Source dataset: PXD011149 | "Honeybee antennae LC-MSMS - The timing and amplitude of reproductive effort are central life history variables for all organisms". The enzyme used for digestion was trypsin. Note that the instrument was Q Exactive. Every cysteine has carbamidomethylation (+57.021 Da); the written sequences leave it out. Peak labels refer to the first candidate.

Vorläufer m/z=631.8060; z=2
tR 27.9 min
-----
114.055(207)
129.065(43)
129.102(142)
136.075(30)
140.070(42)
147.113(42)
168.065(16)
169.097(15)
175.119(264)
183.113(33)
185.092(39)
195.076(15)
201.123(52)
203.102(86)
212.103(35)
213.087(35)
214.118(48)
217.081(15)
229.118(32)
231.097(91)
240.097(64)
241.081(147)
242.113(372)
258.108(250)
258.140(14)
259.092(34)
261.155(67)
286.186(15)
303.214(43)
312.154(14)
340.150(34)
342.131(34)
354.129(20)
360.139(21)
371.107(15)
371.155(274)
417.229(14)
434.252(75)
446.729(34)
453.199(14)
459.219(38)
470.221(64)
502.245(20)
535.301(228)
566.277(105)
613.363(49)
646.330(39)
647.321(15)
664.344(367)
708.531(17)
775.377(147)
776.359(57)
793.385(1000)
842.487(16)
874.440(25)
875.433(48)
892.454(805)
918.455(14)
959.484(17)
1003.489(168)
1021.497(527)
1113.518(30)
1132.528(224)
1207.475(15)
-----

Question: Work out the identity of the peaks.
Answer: {"y1": 175.119, "y2": 303.214, "y3": 434.252, "y4": 535.301, "y5": 664.344, "y6": 793.385, "y7": 892.454, "y7²⁺": 446.729, "y8": 1021.497, "b1": 114.055, "b2": 242.113, "b3": 371.155, "b4": 470.221, "y2-NH3": 286.186, "y3-NH3": 417.229, "y5-H2O": 646.330, "y5-NH3": 647.321, "y6-H2O": 775.377, "y6-NH3": 776.359, "y7-H2O": 874.440, "y7-NH3": 875.433, "y8-H2O": 1003.489, "y8-H2O²⁺": 502.245, "y9-NH3": 1132.528, "y9-H2O²⁺": 566.277, "b3-NH3": 354.129, "b4-NH3": 453.199, "a2": 214.118, "internal-EV-CO": 201.123, "internal-ET-CO": 203.102, "internal-ET-H2O": 213.087, "internal-EV": 229.118, "internal-ET": 231.097, "internal-QE-H2O": 240.097, "internal-EE-H2O": 241.081, "internal-QE": 258.108, "internal-EE": 259.092, "internal-EET-H2O": 342.131, "internal-EET": 360.139}

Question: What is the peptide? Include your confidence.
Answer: (ac)-AQEVEETMKR (prob. 99%)

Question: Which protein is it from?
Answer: Dynein light chain roadblock (726176, A0A7M7IH63), residues 2 to 11.

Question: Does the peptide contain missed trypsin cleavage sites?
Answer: The count is 1, after K9.